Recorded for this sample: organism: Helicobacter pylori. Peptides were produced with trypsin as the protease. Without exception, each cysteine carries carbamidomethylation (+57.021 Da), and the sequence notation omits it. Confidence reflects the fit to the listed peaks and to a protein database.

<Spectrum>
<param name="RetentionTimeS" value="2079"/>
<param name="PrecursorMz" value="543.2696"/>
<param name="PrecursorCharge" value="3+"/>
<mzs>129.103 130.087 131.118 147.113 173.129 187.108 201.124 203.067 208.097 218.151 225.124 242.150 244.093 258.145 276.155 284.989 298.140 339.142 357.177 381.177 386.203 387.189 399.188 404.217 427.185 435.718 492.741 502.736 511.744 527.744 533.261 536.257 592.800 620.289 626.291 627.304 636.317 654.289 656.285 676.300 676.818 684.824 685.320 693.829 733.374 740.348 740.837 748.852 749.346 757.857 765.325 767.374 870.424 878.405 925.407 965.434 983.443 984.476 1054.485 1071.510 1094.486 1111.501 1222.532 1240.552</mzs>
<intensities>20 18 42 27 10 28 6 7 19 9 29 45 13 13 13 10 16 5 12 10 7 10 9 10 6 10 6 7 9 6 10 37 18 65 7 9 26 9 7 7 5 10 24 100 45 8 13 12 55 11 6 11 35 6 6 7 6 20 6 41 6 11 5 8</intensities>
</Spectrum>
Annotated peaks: {"693.829": "y12++", "620.289": "y5+", "749.346": "y13-NH3++", "242.150": "b2+", "733.374": "y6+", "1071.510": "y9+", "536.257": "y9++", "870.424": "y7+", "225.124": "b2-NH3+", "147.113": "y1+", "636.317": "y11++", "685.320": "y12-NH3++", "984.476": "y8+", "129.103": "y1-H2O+", "130.087": "y1-NH3+", "592.800": "y10++", "244.093": "internal QD", "276.155": "y2+", "258.145": "y2-H2O+", "357.177": "b3+", "748.852": "y13-H2O++", "757.857": "y13++", "387.189": "y3-NH3+", "173.129": "internal SI-CO", "404.217": "y3+", "435.718": "y7++", "684.824": "y12-H2O++", "533.261": "y4+", "627.304": "b6-NH3+", "386.203": "y3-H2O+", "203.067": "internal DS", "201.124": "internal SI", "527.744": "y9-NH3++", "878.405": "b8-NH3+", "1054.485": "y9-NH3+", "492.741": "y8++", "427.185": "b4-NH3+", "339.142": "internal SNH"}
Match: LQDSISNHLSEQEK (secure, 99%)
Modified residues: none; Matched intensity: 74%; Bond coverage: 13 of 13; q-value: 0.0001; Neutral mass: 1626.787 Da; Stretches of unproven order: none